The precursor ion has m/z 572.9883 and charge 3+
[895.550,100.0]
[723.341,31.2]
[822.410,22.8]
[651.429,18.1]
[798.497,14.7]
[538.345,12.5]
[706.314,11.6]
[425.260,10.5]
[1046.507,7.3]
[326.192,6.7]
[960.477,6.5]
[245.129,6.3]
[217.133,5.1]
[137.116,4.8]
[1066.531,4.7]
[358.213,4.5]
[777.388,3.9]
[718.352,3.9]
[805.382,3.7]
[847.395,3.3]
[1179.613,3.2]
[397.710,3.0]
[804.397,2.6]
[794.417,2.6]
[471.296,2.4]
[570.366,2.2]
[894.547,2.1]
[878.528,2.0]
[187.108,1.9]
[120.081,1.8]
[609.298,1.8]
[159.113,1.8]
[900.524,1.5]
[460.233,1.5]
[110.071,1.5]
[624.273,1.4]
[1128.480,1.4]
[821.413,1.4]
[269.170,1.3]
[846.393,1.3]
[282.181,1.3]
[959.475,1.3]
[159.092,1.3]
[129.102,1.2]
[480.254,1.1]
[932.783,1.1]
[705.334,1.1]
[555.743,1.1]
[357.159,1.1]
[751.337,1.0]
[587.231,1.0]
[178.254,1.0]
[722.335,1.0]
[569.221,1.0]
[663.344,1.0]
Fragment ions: Imm-F (120.08) | y1-H2O (137.12) | internal-PF-CO (217.13) | internal-PF (245.13) | y2 (269.17) | y3 (326.19) | internal-PFL (358.21) | y4 (425.26) | b8++ (460.23) | internal-PFLL (471.30) | b4 (480.25) | y5 (538.35) | internal-PFLLV (570.37) | b5 (609.30) | y6 (651.43) | b6-H2O (705.33) | b6-NH3 (706.31) | b6 (723.34) | a7 (794.42) | y7 (798.50) | b7-H2O (804.40) | b7-NH3 (805.38) | b7 (822.41) | y8-NH3 (878.53) | y8 (895.55) | b9 (1066.53) | b10 (1179.61)
Plausible peptides:
1) VK[Label:13C(6)15N(2)]EDENVPFLLVGNK[Label:13C(6)15N(2)] (confidence 99%)
Modifications: a heavy SILAC label on K2 and a heavy SILAC label on K15 | Molecular formula: C65[13C]12H125N15[15N]4O24 | Error: +0.1 ppm | Cleavages seen: 10 of 14 | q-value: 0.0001 | Organism: Homo sapiens | Stretches of unproven order: V1-D4, N14-K15

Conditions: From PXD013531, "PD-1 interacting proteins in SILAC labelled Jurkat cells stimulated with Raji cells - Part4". The sample was prepared from Homo sapiens. Conditions of this sample: strain: Jurkat T cells with heavy-labelled Raji B cells; material: PD-1-OST affinity-purified complexes from cell lysate; extract: Strep-Tactin affinity purification. Proteins were subjected to digestion with trypsin. Measurements were performed with Orbitrap Fusion Lumos as the instrument. Processing: isotope clusters collapsed and converted to charge 1; other peaks left as measured.